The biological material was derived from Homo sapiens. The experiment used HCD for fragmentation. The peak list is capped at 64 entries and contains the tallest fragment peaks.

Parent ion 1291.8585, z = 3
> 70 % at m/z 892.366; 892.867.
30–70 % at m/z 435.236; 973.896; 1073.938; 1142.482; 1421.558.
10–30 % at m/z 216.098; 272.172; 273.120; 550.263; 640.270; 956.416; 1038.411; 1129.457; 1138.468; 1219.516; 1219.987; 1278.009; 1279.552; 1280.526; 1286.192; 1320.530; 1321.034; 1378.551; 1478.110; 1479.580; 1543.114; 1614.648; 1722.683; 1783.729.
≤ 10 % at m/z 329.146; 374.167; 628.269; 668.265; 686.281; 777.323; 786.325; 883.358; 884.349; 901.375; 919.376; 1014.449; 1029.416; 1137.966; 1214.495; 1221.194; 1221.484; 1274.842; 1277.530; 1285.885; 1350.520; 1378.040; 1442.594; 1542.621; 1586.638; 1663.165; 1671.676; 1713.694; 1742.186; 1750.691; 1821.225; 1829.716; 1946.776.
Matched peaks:
y2 272.172
y3 435.236
y4 550.263
y7 956.416
y9 1142.482
y10^2 640.270
y11 1442.594
y12^2 786.325
y14 1783.729
y14^2 892.366
y15 1946.776
y15^2 973.896
y16^2 1038.411
y17^2 1073.938
y18^2 1137.966
y21^2 1320.530
y22^2 1378.040
y23^2 1421.558
y24^2 1478.110
y25^2 1542.621
y27^2 1614.648
y28^2 1671.676
y30^2 1750.691
b2 216.098
b3 273.120
b4 374.167
b10 919.376
y12-18^2 777.323
y14-18^2 883.358
y16-18^2 1029.416
y18-17^2 1129.457
y28-17^2 1663.165
y29-17^2 1713.694
y30-17^2 1742.186
y32-17^2 1821.225
b7-18 628.269
b8-17 686.281
b10-18 901.375
b11-18 1014.449
p-17^3 1286.192
internal-QAE 329.146
y14^2 iso1 892.867
y18^2 iso1 1138.468
y21^2 iso1 1321.034
y22^2 iso1 1378.551
y25^2 iso1 1543.114
Shortlist:
1) SQGTGTNGSEISDSDYQAEYPDEYHGEYQDDYPR (very high)
Calculated monoisotopic mass: 3872.5470 Da
Mass error: +1.7 ppm
Explained intensity: 82%
Bonds covered: 23 of 33